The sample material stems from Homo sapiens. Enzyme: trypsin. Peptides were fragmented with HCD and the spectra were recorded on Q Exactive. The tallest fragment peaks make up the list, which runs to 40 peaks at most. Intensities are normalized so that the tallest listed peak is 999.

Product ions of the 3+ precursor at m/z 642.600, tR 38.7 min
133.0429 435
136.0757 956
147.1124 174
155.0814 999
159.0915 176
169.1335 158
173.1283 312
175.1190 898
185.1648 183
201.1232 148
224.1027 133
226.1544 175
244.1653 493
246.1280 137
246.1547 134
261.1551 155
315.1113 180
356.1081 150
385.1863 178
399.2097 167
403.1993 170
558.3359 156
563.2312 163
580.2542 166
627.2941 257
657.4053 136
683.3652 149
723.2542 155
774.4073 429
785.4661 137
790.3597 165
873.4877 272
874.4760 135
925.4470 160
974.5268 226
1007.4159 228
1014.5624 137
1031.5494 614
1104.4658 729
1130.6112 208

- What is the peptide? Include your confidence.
    PGFTC[Carbamidomethyl]C[Carbamidomethyl]VPGC[Carbamidomethyl]YNNSHR: 0.99

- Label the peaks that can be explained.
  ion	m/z
C(cam) immonium	133.0429
Y immonium	136.0757
b2	155.0814
y1	175.1190
internal-PGC[Carbamidomethyl]	315.1113
b4-H2O	385.1863
y3	399.2097
b4	403.1993
b5	563.2312
y5	627.2941
b6	723.2542
y6	790.3597
y8	1007.4159
y9	1104.4658

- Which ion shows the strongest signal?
  m/z 155.0814 is labelled b2, which refers to the first 2 residues (PG), charge 1+.

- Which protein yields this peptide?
  THAP domain-containing protein 11 (THAP11, Q96EK4), residues 2 to 17.

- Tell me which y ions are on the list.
  y1, y3, y5, y6, y8 and y9.

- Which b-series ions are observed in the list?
  b2, b4, b5 and b6.